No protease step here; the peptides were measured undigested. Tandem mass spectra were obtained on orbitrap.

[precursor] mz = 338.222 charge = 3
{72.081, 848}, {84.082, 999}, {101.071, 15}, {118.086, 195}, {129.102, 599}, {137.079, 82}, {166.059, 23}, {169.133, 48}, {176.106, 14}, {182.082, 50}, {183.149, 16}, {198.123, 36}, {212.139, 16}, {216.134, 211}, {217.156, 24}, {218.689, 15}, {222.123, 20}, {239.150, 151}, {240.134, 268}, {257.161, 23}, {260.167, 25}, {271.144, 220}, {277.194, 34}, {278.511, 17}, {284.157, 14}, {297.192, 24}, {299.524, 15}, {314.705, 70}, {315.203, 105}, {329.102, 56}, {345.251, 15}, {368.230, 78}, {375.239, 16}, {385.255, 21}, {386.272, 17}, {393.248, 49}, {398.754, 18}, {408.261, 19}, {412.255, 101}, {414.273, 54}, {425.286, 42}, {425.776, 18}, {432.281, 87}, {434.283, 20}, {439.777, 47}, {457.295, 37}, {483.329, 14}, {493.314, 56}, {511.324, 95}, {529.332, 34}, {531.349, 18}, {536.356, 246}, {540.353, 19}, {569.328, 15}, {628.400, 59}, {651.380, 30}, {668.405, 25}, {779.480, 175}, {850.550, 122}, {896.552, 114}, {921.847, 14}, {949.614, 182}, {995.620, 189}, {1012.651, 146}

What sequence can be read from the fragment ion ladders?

The 3+ precursor ion, m/z 338.222, has neutral mass 1011.644 Da.

y-ion series, C-terminus onward, starting at 19.018 (water plus a proton):
y1 118.086: +99.068 = V
y2 217.156: +99.070 = V
y3 345.251: +128.095 = K
y4 432.281: +87.030 = S
y5 531.349: +99.068 = V
y6 628.400: +97.051 = P
Last y ion to MH+: 384.25 = an unread stretch

b-ion ladder, read starting at the N-terminus, from a single proton (1.007):
b2 257.161: +256.154 = possibly K + Q (order not shown)
b3 385.255: +128.094 = K
b ion 668.405: +283.150 = possibly P + W (order not shown)
MH+ minus water minus the last b ion: 326.24 = an unread stretch

Together the steps give [gap 256.154]KPVSKVV, with each open stretch written as its mass.

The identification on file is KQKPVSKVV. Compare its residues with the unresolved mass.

Gap 256.154 -> KQ (256.154)
The whole peptide comes to 1011.644 Da, against 1011.644 measured.

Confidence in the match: 0.99
Fragment assignments:
y1: 118.086
y2: 217.156
y3: 345.251
y4: 432.281
y5: 531.349
y6: 628.400
y6++: 314.705
b2: 257.161
b3: 385.255
b6: 668.405
b7++: 398.754
y4-H2O: 414.273
b2-H2O: 239.150
b2-NH3: 240.134
b3-NH3: 368.230
b6-NH3: 651.380
b7-NH3: 779.480
b8-NH3++: 439.777
p: 1012.651
internal VSK-H2O: 297.192
internal VSK: 315.203
internal KPVS: 412.255
internal PVSKV: 511.324
Imm-V: 72.081
Imm-K-NH3: 84.082
Imm-Q: 101.071